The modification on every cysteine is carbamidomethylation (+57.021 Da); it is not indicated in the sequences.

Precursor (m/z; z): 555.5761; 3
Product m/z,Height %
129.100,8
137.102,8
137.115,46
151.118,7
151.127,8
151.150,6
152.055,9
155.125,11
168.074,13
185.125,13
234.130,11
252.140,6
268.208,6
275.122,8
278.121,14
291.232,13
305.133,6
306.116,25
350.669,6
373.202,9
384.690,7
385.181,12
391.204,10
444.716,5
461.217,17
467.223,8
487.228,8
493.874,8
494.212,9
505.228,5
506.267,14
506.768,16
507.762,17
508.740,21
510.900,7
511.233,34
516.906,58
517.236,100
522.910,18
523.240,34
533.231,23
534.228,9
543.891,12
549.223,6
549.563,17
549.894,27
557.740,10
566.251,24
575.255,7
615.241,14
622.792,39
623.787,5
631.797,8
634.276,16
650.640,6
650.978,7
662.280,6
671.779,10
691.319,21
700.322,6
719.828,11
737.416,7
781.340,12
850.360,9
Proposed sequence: QGHLDR[Label:13C(6)15N(4)]S[Phospho]FTCSTR[Label:13C(6)15N(4)]
How sure: 0.99
Modifications: a heavy SILAC label on R6, phosphorylation on S7 and a heavy SILAC label on R13
Formula: C51[13C]12H102N15[15N]8O25PS
Monoisotopic mass: 1663.7041 Da
Error: +1.4 ppm
Protein: Sentrin-specific protease 1 (SENP1, Q9P0U3)
Location: 51-63
Species: Homo sapiens
Measured neutral mass: 1663.706 Da
Residues whose order the peaks leave open: Q1-G2, D5-S7, S11-T12
Annotated peaks:
ion	m/z
y1+	185.13
y3+	373.20
y4+	533.23
y5+	634.28
y6+	781.34
y9++	615.24
y10++	671.78
y11+++	493.87
y7-H3PO4+	850.36
y8-H3PO4++	508.74
y9-H3PO4++	566.25
y10-H3PO4++	622.79
y11-H3PO4++	691.32
y12-H3PO4++	719.83
b2-H2O+	168.07
b3-H2O+	305.13
b3-NH3+	306.12
b5-NH3+	534.23
b6-NH3+	700.32
b6-NH3++	350.67
b8-H3PO4++	467.22
precursor-H3PO4+++	522.91
precursor-H2O+++	549.56
precursor-NH3+++	549.89
y11+++ 13C	494.21
precursor-H3PO4+++ 13C	523.24

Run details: The specimen is from Homo sapiens. Run on Orbitrap Fusion.